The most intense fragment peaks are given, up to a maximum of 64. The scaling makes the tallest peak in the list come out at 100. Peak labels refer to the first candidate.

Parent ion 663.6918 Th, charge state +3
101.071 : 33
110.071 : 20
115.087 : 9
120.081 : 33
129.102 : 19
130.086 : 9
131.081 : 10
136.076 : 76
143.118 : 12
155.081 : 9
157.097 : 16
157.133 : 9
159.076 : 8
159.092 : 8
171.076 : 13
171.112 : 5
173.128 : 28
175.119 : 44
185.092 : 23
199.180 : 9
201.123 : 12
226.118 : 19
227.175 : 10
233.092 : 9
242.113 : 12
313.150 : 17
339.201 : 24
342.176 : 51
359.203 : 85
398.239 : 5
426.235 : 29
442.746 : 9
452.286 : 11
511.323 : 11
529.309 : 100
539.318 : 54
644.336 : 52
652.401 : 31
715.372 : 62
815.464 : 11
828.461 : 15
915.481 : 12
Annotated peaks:
175.119 → y1
359.203 → y3
529.309 → y5
644.336 → y6
715.372 → y7
828.461 → y8
915.481 → y9
185.092 → b2
313.150 → b3
426.235 → b4
539.318 → b5
652.401 → b6
815.464 → b7
342.176 → y3-NH3
157.097 → a2
398.239 → a4
511.323 → a5
131.081 → internal SA-CO
143.118 → internal GI-CO
159.076 → internal SA
171.112 → internal GI
173.128 → internal SL-CO
199.180 → internal LL-CO
201.123 → internal SL
226.118 → internal PQ
227.175 → internal LL
339.201 → internal PQL
452.286 → internal PQLL
101.071 → Q immonium
136.076 → Y immonium
What it could be: {"SPQLLIYSATSLADGIPSR": "99%"}
Elemental formula: C88H145N23O29
Theoretical neutral mass: 1988.0579 Da
Mass error: -2.2 ppm
Share of listed intensity explained: 85%
Source protein: Ig-like domain-containing protein (ENSRNOG00000064930, A0A8I6G8N8)
Residues: 70-88
Protein's organism: Rattus norvegicus
Neutral mass: 1988.054 Da
Residues the ladder does not order: S1-P2, S8-T10, G15-I16, P17-S18

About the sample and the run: The sample material stems from Rattus norvegicus. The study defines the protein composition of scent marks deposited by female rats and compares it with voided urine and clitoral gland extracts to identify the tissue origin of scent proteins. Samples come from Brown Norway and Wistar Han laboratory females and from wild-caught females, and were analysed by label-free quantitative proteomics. Sample conditions: method: nanoLC-MS/MS, data-dependent acquisition, label-free. Enzymatic digestion was performed using trypsin.